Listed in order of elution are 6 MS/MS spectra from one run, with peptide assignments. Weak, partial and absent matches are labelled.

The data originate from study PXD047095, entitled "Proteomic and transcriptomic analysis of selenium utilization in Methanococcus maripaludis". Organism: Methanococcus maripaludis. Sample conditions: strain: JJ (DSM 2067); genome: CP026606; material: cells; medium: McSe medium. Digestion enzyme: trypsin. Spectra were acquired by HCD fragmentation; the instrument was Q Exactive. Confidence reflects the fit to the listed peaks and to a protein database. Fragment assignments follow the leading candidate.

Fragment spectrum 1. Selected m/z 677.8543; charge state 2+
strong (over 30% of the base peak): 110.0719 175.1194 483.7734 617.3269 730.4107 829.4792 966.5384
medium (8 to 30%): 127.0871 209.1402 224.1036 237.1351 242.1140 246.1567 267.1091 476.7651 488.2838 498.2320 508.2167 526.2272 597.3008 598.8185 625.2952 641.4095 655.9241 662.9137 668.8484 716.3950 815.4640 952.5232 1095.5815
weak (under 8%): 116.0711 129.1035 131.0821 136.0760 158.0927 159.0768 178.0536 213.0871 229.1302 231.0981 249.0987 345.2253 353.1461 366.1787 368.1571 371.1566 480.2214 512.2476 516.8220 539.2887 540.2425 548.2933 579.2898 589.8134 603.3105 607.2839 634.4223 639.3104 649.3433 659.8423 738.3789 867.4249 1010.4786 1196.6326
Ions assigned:
m/z 730.4107: y6
m/z 829.4792: y7
m/z 966.5384: y8
m/z 483.7734: y8²⁺
m/z 110.0719: Imm-H
m/z 175.1194: y1
m/z 617.3269: y5
m/z 668.8484: precursor-H2O²⁺
m/z 526.2272: b5
m/z 242.1140: b3-H2O
m/z 625.2952: b6
m/z 488.2838: y4
m/z 498.2320: a5
m/z 237.1351: internal HV
m/z 1095.5815: y9
m/z 209.1402: internal HV-CO
m/z 597.3008: a6
m/z 598.8185: y10²⁺
m/z 267.1091: internal EH
m/z 246.1567: y2
m/z 508.2167: b5-H2O
m/z 345.2253: y3
m/z 368.1571: internal TEH
m/z 159.0768: b2
m/z 607.2839: b6-H2O
m/z 249.0987: internal EH-H2O
m/z 229.1302: y2-NH3
m/z 371.1566: b4-H2O
m/z 1010.4786: b9
m/z 539.2887: y9-H2O²⁺
m/z 1196.6326: y10
m/z 589.8134: y10-H2O²⁺
m/z 131.0821: a2
m/z 231.0981: internal TE
m/z 548.2933: y9²⁺
m/z 649.3433: y11²⁺
m/z 366.1787: internal EHV
m/z 213.0871: internal TE-H2O
m/z 158.0927: y1-NH3
m/z 867.4249: b8
m/z 738.3789: b7
Match: GTTEHVIEE(+14.02)VAR
Estimated confidence: probable
Molecular formula: C57H95N17O21
Calculated mass: 1353.6888 Da
Measured neutral mass: 1353.694 Da

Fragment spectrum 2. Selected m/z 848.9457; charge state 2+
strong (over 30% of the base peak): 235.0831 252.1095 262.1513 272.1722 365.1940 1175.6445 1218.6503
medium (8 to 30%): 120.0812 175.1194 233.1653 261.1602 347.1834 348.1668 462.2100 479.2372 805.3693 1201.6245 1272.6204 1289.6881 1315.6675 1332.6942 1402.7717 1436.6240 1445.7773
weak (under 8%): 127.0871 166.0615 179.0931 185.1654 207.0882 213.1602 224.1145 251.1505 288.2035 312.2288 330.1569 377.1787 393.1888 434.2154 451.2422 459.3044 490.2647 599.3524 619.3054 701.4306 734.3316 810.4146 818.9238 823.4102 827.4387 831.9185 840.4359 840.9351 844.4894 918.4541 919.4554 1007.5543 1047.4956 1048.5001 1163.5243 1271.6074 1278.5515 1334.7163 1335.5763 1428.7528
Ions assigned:
m/z 252.1095: b2
m/z 365.1940: b3
m/z 235.0831: b2-NH3
m/z 1218.6503: y9
m/z 479.2372: b4
m/z 1332.6942: y10
m/z 347.1834: b3-H2O
m/z 175.1194: y1
m/z 462.2100: b4-NH3
m/z 1445.7773: y11
m/z 348.1668: b3-NH3
m/z 1201.6245: y9-NH3
m/z 1315.6675: y10-NH3
m/z 224.1145: a2
m/z 1428.7528: y11-NH3
m/z 251.1505: internal HL
m/z 840.9351: precursor-NH3²⁺+i
m/z 451.2422: a4
m/z 844.4894: y6
m/z 840.4359: precursor-NH3²⁺
m/z 1007.5543: y7
m/z 288.2035: y2
Match: NHLNPNYE(+57.02)LEKLR
Estimated confidence: outside chance
Lower-ranked matches: NHLNPNYELE(+57.02)KLR, outside chance; NHLNPNYELEK(+57.02)LR, outside chance
Localization is not certain.
Measured neutral mass: 1695.877 Da

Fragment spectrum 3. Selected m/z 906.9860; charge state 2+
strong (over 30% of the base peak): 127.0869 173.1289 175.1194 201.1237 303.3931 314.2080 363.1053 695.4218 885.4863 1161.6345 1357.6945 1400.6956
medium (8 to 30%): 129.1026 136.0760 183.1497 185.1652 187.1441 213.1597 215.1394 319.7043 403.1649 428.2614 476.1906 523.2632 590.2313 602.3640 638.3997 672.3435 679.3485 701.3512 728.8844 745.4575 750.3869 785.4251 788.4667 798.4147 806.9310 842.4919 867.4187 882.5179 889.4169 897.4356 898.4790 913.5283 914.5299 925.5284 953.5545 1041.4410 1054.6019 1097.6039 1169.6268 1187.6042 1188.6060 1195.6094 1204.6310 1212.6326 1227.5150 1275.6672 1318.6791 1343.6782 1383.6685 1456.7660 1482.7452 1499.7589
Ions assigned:
m/z 201.1237: b2
m/z 314.2080: b3
m/z 1400.6956: y12
m/z 173.1289: a2
m/z 175.1194: y1
m/z 788.4667: y6
m/z 925.5284: y7
m/z 806.9310: y14²⁺
m/z 898.4790: precursor-NH3²⁺
m/z 798.4147: y14-NH3²⁺
m/z 750.3869: y13²⁺
m/z 1212.6326: y10
m/z 1383.6685: y12-NH3
m/z 1499.7589: y13
m/z 1343.6782: y11
m/z 1097.6039: y9
m/z 602.3640: y4
m/z 403.1649: internal VGMD
m/z 672.3435: y11²⁺
m/z 1482.7452: y13-NH3
m/z 1195.6094: y10-NH3
Match: TVIVGMDTAHSVLE(+57.02)KR
Estimated confidence: uncertain
Lower-ranked matches: TVIVGMDTAHSVLEK(+57.02)R, outside chance
Localization is not certain.
Measured neutral mass: 1811.957 Da

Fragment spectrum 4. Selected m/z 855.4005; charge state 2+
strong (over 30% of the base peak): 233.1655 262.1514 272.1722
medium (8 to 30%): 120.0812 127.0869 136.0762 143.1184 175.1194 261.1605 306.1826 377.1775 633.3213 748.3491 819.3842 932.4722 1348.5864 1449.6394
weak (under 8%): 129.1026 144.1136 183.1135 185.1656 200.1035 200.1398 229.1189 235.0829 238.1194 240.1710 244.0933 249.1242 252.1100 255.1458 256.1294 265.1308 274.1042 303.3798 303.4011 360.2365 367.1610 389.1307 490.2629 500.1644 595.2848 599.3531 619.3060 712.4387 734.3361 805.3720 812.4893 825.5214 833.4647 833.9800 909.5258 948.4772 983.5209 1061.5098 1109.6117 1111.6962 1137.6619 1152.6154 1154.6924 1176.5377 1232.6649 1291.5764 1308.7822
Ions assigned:
m/z 262.1514: y2
m/z 233.1655: a2
m/z 120.0812: Imm-F
m/z 175.1194: y1
m/z 819.3842: y7
m/z 633.3213: y5
m/z 748.3491: y6
m/z 1449.6394: y13
m/z 261.1605: b2
m/z 1348.5864: y12
m/z 377.1775: y3
m/z 932.4722: y8
m/z 490.2629: y4
m/z 1176.5377: y10
m/z 1061.5098: y9
m/z 249.1242: internal FT
m/z 389.1307: internal TGDD
m/z 274.1042: internal TGD
m/z 1291.5764: y11
m/z 229.1189: internal LD
Match: IFTGDDELADE(+14.02)LDSR
Estimated confidence: favoured
Lower-ranked matches: IFTGDDELAD(+14.02)ELDSR, outside chance
Localization is not certain.
Measured neutral mass: 1708.786 Da

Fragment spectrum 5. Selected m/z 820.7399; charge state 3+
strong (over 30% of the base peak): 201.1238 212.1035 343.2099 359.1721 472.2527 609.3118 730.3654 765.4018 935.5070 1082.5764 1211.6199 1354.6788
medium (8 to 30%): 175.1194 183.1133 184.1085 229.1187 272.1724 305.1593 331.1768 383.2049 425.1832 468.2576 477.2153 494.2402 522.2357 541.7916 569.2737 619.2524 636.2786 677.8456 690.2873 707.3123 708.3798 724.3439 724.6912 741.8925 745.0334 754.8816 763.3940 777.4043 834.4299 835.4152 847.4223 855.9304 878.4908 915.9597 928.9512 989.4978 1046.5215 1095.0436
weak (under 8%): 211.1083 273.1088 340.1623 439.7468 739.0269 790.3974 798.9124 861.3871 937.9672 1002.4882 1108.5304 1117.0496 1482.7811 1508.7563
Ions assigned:
m/z 765.4018: y7
m/z 212.1035: internal PN
m/z 935.5070: y9
m/z 201.1238: a2
m/z 609.3118: y5
m/z 359.1721: internal PNF
m/z 1082.5764: y10
m/z 1211.6199: y11
m/z 343.2099: y3
m/z 472.2527: y4
m/z 272.1724: y2
m/z 305.1593: y5²⁺
m/z 878.4908: y8
m/z 383.2049: y7²⁺
m/z 541.7916: y10²⁺
m/z 708.3798: y6
m/z 184.1085: internal PN-CO
m/z 175.1194: y1
m/z 468.2576: y9²⁺
m/z 229.1187: b2
m/z 707.3123: internal PNFYNA
m/z 636.2786: internal PNFYN
m/z 425.1832: internal NFY
m/z 754.8816: y13-NH3²⁺
m/z 522.2357: internal PNFY
m/z 847.4223: y15-NH3²⁺
m/z 928.9512: y16-NH3²⁺
m/z 855.9304: y15²⁺
m/z 569.2737: b5-H2O
m/z 763.3940: y13²⁺
m/z 1002.4882: y17-NH3²⁺
m/z 439.7468: y8²⁺
m/z 790.3974: y14-NH3²⁺
m/z 798.9124: y14²⁺
m/z 1508.7563: y13-NH3
m/z 211.1083: b2-H2O
Match: EVPNFYNAKE(+57.02)EFGIGVHEAPR
Estimated confidence: uncertain
Lower-ranked matches: EVPNFYNAK(+57.02)EEFGIGVHEAPR, outside chance
Localization is not certain.
Measured neutral mass: 2459.198 Da

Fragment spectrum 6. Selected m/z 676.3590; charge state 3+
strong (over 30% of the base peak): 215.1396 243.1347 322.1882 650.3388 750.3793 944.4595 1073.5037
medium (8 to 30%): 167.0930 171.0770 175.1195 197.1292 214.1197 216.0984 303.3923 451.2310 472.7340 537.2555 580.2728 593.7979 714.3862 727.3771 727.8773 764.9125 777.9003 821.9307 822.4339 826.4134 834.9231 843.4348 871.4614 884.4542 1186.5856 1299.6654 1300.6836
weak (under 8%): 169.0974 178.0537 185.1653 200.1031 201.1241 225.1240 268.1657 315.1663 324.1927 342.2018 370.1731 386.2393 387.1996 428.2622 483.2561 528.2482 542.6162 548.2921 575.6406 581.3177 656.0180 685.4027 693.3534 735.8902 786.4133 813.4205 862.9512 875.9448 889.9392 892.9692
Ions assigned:
m/z 215.1396: a2
m/z 750.3793: y6
m/z 322.1882: y2
m/z 243.1347: b2
m/z 834.9231: y13-NH3²⁺
m/z 175.1195: y1
m/z 214.1197: internal VN
m/z 580.2728: y4
m/z 727.8773: y11-NH3²⁺+i
m/z 843.4348: y13²⁺
m/z 216.0984: internal NT
m/z 727.3771: y11-NH3²⁺
m/z 451.2310: y3
m/z 884.4542: y14-NH3²⁺
m/z 777.9003: y12-NH3²⁺
m/z 225.1240: b2-H2O
m/z 786.4133: y12²⁺
m/z 315.1663: internal VNT
m/z 693.3534: y5
m/z 892.9692: y14²⁺
m/z 324.1927: b3-H2O
m/z 735.8902: y11²⁺
m/z 342.2018: b3
Match: EIVNTK(+100.02)LIEHGLEEFR
Estimated confidence: probable
Molecular formula: C90H143N23O30
Calculated mass: 2026.0371 Da
Measured neutral mass: 2026.055 Da